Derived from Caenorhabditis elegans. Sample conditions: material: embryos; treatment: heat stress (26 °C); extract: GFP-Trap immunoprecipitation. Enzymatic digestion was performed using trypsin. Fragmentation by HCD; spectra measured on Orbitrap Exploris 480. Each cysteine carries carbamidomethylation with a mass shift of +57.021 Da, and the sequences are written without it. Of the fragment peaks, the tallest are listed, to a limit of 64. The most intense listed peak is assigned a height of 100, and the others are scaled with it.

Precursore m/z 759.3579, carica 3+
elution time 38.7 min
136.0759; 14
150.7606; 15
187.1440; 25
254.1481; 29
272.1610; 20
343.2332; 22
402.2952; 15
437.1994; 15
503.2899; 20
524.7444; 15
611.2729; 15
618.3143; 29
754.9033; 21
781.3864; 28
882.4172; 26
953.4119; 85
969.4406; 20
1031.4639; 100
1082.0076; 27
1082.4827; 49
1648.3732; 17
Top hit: LTGVGLGRDDYCSTYDLTGGR
Reliability: strong
Mods: only the fixed ones
Monoisotopic mass: 2275.0539 Da
Backbone bonds with an ion: 9 of 20
Taxon: Caenorhabditis elegans
Measured neutral mass: 2275.052 Da
Order taken from the database: G5-C12, L17-R21
Peak assignments: 503.29 y5+ | 618.31 y6+ | 781.39 y7+ | 882.42 y8+ | 969.44 y9+ | 953.41 y17++ | 1031.46 y19++ | 1082.01 y20++ | 272.16 b3+ | 254.15 b3-H2O+ | 187.14 a2+ | 136.08 imm Y